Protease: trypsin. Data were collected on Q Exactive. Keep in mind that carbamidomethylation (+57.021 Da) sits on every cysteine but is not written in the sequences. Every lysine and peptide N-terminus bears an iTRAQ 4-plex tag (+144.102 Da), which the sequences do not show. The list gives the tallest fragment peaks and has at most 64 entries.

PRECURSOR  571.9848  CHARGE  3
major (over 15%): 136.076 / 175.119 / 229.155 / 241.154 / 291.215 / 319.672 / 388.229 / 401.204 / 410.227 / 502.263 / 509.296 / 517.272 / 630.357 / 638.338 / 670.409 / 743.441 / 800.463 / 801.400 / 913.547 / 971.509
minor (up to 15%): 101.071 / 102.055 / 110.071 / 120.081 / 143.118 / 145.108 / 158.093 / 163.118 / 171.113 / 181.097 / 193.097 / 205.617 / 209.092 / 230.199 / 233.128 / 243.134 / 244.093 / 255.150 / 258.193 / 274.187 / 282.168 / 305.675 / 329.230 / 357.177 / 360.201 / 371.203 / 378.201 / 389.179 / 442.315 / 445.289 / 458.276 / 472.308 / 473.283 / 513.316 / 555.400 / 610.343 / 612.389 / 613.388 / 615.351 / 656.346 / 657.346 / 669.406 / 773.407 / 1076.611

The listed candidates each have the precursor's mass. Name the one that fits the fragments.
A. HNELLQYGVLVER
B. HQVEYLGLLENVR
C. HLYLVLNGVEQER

Final answer: B, HQVEYLGLLENVR. Ion matches (b and y): 5 for A, 19 for B and 2 for C.

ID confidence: 99%
Matched peaks:
800.463: y7
136.076: Y immonium
638.338: b4
630.357: y5
517.272: y4
801.400: b5
410.227: b2
175.119: y1
509.296: b3
319.672: b4²⁺
388.229: y3
743.441: y6
971.509: b7
913.547: y8
401.204: b5²⁺
145.108: tag ion
282.168: b1
773.407: a5
371.203: y3-NH3
143.118: internal-LG-CO
1076.611: y9
274.187: y2
255.150: b3²⁺
171.113: internal-LG
610.343: a4
357.177: internal-QVE
158.093: y1-NH3
110.071: H immonium
102.055: E immonium
101.071: Q immonium
243.134: internal-LE
244.093: internal-EN
205.617: b2²⁺